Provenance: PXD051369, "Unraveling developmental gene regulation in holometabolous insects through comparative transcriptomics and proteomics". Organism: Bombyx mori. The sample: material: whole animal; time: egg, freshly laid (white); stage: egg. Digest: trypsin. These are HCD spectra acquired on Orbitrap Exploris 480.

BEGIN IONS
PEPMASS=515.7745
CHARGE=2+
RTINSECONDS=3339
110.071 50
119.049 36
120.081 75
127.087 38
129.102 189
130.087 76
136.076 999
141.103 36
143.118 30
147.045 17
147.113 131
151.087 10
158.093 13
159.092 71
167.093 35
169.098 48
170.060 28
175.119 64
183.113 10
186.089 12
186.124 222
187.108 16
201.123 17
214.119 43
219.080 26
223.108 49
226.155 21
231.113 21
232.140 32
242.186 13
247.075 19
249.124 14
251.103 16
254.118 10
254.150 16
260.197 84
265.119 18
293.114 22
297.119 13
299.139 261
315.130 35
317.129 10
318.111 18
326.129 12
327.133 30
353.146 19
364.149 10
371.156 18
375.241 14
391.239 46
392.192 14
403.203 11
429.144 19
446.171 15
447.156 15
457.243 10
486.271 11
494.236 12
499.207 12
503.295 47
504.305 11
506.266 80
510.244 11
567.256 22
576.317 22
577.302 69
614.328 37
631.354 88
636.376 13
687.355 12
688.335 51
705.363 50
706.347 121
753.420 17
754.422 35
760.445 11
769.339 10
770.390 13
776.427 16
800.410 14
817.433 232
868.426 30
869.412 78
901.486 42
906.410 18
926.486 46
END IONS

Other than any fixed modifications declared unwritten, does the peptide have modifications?
None to report.

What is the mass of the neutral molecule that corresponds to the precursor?
The neutral mass is 1029.534 Da, from (m/z − 1.00728) × 2.

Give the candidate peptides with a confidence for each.
NVWQQSIR - 99%

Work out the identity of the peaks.
y6 = 817.433, a2 = 186.124, y5 = 631.354, W immonium = 159.092, y1 = 175.119, y4 = 503.295, b2 = 214.119, y5-NH3 = 614.328, y6-NH3 = 800.410, y1-NH3 = 158.093, b4-H2O = 510.244, y4-NH3 = 486.271
Likely interfering peptide: YYEANMIK, charge 2, m/z 516.25; its peaks: y1 = 147.113, y2 = 260.197, b2 = 327.133, y3 = 391.239, y5 = 576.317, y6 = 705.363, y7 = 868.426